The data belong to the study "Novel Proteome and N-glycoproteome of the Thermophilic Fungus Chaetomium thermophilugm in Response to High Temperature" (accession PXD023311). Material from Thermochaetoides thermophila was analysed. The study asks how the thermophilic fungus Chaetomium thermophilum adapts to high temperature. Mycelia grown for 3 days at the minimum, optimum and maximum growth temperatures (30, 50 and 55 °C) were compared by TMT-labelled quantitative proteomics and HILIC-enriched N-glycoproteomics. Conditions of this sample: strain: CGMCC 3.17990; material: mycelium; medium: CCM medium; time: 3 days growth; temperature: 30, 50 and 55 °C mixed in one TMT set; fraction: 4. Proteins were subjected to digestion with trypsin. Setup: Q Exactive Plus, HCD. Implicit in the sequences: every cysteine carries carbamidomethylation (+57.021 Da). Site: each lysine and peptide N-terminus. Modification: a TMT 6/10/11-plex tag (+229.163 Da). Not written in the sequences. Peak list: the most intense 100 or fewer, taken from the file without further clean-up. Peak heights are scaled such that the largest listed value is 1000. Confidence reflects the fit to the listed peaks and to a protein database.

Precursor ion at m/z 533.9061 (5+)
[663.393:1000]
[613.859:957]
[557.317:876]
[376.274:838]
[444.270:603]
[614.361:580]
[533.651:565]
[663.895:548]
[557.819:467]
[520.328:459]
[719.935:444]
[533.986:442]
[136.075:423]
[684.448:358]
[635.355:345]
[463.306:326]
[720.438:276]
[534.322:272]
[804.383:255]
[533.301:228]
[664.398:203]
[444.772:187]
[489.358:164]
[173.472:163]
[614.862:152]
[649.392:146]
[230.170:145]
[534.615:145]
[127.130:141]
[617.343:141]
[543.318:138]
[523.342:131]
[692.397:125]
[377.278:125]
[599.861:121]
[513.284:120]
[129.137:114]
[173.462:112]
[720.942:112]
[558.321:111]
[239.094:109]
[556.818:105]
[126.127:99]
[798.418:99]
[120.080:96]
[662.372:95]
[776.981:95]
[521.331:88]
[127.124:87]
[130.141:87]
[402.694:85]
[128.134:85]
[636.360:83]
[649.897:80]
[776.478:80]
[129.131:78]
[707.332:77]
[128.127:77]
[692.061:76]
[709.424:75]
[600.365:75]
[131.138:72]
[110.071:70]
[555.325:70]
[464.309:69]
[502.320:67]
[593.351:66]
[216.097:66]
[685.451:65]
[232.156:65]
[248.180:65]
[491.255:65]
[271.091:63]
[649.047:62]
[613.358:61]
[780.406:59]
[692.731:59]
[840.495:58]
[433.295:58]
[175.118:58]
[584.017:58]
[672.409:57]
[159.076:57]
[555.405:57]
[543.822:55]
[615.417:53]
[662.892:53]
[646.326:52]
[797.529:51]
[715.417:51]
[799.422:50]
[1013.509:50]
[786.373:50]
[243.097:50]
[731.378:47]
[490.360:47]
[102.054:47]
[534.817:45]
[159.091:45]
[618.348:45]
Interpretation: ANKDPELVLLTGGTYDGSK
Est. probability: 0.99
Calculated monoisotopic mass: 2664.4943 Da | Precursor error: -0.1 ppm | Intensity explained: 65% | Bonds covered: 12 of 18 | Taxon: Chaetomium thermophilum | Measured neutral mass: 2664.494 Da | Order taken from the database: A1-D4, P5-E6, G12-T14
Ion assignments:
b8^2: 663.393
b7^2: 613.859
b6^2: 557.317
y1: 376.274
b4^2: 444.270
b7^2 13C: 614.361
b8^2 13C: 663.895
b6^2 13C: 557.819
y3: 520.328
b9^2: 719.935
immonium Y: 136.075
y4: 635.355
y2: 463.306
b9^2 13C: 720.438
b8^2 13C2: 664.398
b4^2 13C: 444.772
b7^2 13C2: 614.862
cleaved tag: 230.170
reporter: 127.130
y4-18: 617.343
y1 13C: 377.278
reporter: 129.137
b9^2 13C2: 720.942
b6^2 13C2: 558.321
reporter: 126.127
y5: 798.418
b10^2 13C: 776.981
y3 13C: 521.331
reporter: 127.124
reporter: 130.141
reporter: 128.134
y4 13C: 636.360
b10^2: 776.478
reporter: 129.131
reporter: 128.127
reporter: 131.138
y2 13C: 464.309
y3-18: 502.320
internal TGG: 216.097
y2^2: 232.156
y5-18: 780.406
internal TG: 159.076
y5 13C: 799.422
y8: 1013.509
immonium E: 102.054
y4-18 13C: 618.348
Likely interfering peptide: VLLEIPTDTSQR, charge 3, m/z 534.31; its peaks: y1 175.118, y4 491.255, b3 555.405, b4 684.448, y6 707.332, b5 797.529, y7 804.383